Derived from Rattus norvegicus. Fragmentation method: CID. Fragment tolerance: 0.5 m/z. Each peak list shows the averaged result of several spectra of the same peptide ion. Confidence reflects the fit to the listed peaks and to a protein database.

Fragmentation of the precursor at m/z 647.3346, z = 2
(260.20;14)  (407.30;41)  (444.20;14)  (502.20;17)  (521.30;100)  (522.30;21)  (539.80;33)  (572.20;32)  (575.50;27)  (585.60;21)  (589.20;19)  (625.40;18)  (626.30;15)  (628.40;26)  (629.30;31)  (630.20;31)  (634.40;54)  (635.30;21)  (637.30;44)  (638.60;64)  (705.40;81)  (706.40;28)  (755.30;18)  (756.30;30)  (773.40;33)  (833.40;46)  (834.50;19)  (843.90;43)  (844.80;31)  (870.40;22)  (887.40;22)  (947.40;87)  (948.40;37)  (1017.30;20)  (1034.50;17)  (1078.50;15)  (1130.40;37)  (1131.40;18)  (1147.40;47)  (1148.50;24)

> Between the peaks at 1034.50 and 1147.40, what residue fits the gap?
For a gap of 112.90, the match is leucine or isoleucine (L/I), with residue mass 113.08.

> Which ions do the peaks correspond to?
260.20 (y_2) | 407.30 (y_3) | 521.30 (y_4) | 634.40 (y_5) | 705.40 (y_6) | 833.40 (y_7) | 947.40 (y_8) | 1078.50 (y_9) | 539.80 (y_9^2+) | 575.50 (y_10^2+) | 589.20 (b_6) | 773.40 (b_8) | 887.40 (b_9) | 1034.50 (b_10) | 1147.40 (b_11) | 444.20 (b_5-17) | 572.20 (b_6-17) | 755.30 (b_8-18) | 756.30 (b_8-17) | 870.40 (b_9-17) | 638.60 (parent-18^2+) | 522.30 (y_4 13C) | 635.30 (y_5 13C) | 706.40 (y_6 13C) | 834.50 (y_7 13C) | 948.40 (y_8 13C) | 1148.50 (b_11 13C)

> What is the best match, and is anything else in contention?
SGAMNQALNFIK (very strong, 99%)

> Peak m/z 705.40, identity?
The annotation at m/z 705.40 is y_6, which stands for the last 6 residues (ALNFIK), charge 1+.

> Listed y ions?
y2, y3, y4, y5, y6, y7, y8, y9 and y10.

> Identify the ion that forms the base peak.
m/z 521.30 is labelled y_4, which refers to the last 4 residues (NFIK), charge 1+.

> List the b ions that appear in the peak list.
b6, b8, b9, b10 and b11.